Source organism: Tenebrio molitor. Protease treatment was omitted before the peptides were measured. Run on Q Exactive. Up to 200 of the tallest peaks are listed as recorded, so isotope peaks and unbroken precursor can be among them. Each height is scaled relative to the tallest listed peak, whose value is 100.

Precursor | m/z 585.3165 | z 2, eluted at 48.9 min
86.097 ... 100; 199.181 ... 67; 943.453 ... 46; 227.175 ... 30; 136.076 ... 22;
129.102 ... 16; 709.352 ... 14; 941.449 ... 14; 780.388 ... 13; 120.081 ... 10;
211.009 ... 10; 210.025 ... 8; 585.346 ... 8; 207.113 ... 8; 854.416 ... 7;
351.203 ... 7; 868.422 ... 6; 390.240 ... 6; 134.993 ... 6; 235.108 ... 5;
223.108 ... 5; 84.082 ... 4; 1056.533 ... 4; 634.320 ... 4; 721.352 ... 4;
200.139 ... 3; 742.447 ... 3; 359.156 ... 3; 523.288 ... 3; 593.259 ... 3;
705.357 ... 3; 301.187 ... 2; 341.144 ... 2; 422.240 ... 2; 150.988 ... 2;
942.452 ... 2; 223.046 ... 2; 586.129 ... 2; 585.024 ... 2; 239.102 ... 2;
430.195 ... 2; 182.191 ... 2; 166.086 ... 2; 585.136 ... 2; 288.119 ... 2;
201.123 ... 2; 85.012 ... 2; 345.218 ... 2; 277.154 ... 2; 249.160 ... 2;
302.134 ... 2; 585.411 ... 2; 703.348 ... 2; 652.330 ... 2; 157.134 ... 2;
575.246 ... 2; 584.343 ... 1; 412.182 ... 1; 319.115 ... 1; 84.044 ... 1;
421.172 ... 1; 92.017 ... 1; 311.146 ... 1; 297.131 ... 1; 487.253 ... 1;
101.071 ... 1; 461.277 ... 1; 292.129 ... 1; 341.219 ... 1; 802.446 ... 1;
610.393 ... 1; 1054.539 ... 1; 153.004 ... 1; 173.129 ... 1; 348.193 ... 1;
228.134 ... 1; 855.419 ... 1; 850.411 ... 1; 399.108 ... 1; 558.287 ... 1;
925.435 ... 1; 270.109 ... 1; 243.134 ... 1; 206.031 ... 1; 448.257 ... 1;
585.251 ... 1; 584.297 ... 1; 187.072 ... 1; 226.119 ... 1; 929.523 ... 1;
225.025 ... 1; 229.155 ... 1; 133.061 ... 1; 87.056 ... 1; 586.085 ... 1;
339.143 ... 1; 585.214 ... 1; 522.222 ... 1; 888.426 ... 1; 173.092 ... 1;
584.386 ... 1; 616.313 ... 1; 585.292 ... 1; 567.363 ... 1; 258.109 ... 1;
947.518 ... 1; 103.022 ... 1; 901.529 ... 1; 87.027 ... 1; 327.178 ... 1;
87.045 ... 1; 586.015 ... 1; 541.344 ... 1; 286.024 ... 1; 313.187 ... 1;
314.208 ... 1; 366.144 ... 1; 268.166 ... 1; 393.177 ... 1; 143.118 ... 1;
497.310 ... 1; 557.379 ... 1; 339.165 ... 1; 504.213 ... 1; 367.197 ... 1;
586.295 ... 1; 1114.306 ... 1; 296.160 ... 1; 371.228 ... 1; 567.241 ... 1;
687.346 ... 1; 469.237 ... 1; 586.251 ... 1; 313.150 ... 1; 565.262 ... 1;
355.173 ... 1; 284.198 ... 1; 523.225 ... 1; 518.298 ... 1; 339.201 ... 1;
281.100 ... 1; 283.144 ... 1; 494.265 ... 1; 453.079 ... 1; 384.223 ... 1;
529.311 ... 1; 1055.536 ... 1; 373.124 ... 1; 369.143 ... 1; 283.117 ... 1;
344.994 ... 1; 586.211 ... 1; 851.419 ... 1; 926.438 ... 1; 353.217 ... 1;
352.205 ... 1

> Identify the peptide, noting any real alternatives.
IIYAGETAKFG, very strong, 99%

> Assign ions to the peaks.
[(84.044, "imm. E-H2O"), (84.082, "imm. K-NH3"), (86.097, "imm. L/I"), (120.081, "imm. F"), (136.076, "imm. Y"), (173.092, "int. TA"), (187.072, "int. GE"), (199.181, "a2"), (200.139, "int. AK"), (207.113, "int. YA-CO"), (223.108, "y2"), (227.175, "b2"), (235.108, "int. YA"), (249.160, "int. IY-CO"), (258.109, "int. AGE"), (270.109, "int. GET-H2O"), (277.154, "int. IY"), (288.119, "int. GET"), (292.129, "int. YAG"), (301.187, "int. TAK"), (302.134, "int. ETA"), (348.193, "int. IYA"), (351.203, "y3"), (352.205, "y3 iso1"), (359.156, "int. AGET"), (390.240, "b3"), (421.172, "int. YAGE"), (422.240, "y4"), (448.257, "int. TAKF"), (461.277, "b4"), (518.298, "b5"), (523.288, "y5"), (634.320, "y6-H2O"), (652.330, "y6"), (709.352, "y7"), (780.388, "y8"), (925.435, "y9-H2O"), (926.438, "y9-H2O iso1"), (943.453, "y9"), (947.518, "b9"), (1056.533, "y10")]

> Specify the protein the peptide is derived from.
Probable enoyl-CoA hydratase, mitochondrial (GEV33_011823, A0A8J6HAW5), residues 475 to 485.

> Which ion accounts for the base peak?
It is imm. L/I at m/z 86.097: the immonium ion of leucine or isoleucine.

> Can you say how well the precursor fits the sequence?
m/z (calc) = 585.3137; error = +4.8 ppm.

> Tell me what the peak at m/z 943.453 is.
Assignment for m/z 943.453: y9, i.e. the last 9 residues (YAGETAKFG), charge 1+.